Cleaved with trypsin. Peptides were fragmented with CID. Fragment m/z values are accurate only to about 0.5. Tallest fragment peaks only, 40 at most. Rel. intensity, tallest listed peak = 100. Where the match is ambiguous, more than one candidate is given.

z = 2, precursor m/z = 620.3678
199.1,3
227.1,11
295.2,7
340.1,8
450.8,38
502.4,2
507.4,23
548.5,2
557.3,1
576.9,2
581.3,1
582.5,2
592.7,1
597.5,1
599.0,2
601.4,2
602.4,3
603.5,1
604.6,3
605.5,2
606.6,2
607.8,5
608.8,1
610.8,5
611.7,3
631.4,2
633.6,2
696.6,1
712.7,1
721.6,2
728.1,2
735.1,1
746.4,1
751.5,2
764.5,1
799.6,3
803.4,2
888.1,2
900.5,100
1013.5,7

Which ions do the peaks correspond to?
{"199.1": "a2", "227.1": "b2", "340.1": "b3", "450.8": "y9++", "507.4": "y10++", "803.4": "y8", "900.5": "y9", "1013.5": "y10"}

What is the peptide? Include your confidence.
ILIPGINDSVAK, probability 0.99